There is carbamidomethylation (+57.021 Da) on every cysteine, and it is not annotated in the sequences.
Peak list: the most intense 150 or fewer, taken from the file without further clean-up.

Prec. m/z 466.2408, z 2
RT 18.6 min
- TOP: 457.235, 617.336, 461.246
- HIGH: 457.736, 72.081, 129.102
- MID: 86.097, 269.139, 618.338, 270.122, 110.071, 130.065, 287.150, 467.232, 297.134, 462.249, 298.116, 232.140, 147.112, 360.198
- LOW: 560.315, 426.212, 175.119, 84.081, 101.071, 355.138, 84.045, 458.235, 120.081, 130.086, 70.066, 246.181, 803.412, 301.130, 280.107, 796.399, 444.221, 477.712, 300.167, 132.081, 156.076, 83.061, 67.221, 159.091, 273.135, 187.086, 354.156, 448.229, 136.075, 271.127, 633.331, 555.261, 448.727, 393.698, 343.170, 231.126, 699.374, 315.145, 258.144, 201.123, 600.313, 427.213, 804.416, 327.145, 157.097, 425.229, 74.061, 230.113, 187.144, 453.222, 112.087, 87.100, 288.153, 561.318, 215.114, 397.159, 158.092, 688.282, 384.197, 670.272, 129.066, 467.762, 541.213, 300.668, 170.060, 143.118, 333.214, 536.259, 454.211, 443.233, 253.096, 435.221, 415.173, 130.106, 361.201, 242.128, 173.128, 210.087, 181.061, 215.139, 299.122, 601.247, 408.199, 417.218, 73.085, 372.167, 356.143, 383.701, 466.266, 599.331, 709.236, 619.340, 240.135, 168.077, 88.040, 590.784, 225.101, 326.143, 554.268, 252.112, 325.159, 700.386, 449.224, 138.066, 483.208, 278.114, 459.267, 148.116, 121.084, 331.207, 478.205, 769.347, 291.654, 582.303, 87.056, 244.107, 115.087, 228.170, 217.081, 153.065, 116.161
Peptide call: QWGVTQGR 99%
PTMs: none
Chemical formula: C40H62N14O12
Calculated mass: 930.4672 Da
Matched intensity: 67%
Backbone bonds with an ion: 7 of 7
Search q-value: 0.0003
Measured neutral mass: 930.467 Da
Residues whose order the peaks leave open: none
Peak annotations: 72.081 imm. V; 73.085 imm. V 13C; 74.061 imm. T; 84.045 imm. Q-NH3; 101.071 a(1); 112.087 imm. R-NH3; 129.102 internal GV-CO; 130.106 internal GV-CO 13C; 157.097 internal GV; 158.092 y(1)-NH3; 159.091 imm. W; 173.128 internal VT-CO; 175.119 y(1); 201.123 internal VT; 215.114 y(2)-NH3; 230.113 internal TQ; 231.126 y(4)++; 232.140 y(2); 240.135 internal GVT-H2O; 244.107 internal WG; 258.144 internal GVT; 287.150 a(2); 288.153 a(2) 13C; 297.134 b(2)-H2O; 298.116 b(2)-NH3; 299.122 b(2)-NH3 13C; 300.167 y(6)-H2O++; 300.668 y(6)-H2O++ 13C; 315.145 b(2); 343.170 y(3)-NH3; 354.156 b(3)-H2O; 355.138 b(3)-NH3; 356.143 b(3)-NH3 13C; 360.198 y(3); 361.201 y(3) 13C; 372.167 b(3); 393.698 y(7)-NH3++; 443.233 y(4)-H2O; 444.221 y(4)-NH3; 453.222 b(4)-H2O; 454.211 b(4)-NH3; 457.235 precursor-H2O++; 457.736 precursor-H2O++ 13C; 458.235 precursor-H2O++ 13C2; 461.246 y(4); 462.249 y(4) 13C; 554.268 b(5)-H2O; 555.261 b(5)-NH3; 560.315 y(5); 561.318 y(5) 13C; 599.331 y(6)-H2O; 600.313 y(6)-NH3; 617.336 y(6); 618.338 y(6) 13C; 619.340 y(6) 13C2; 803.412 y(7); 804.416 y(7) 13C
Looks chimeric with: HYNWSVK, 2+, precursor 467.23. Ions: 147.112 y(1); 246.181 y(2); 301.130 b(2); 333.214 y(3); 415.173 b(3); 601.247 b(4); 633.331 y(5); 688.282 b(5); 796.399 y(6)

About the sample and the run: Sample conditions: material: salivary glands (mature females); extract: soluble protein, trypsin digest. Proteins were proteolysed with trypsin. Acquisition was done on Q Exactive Plus.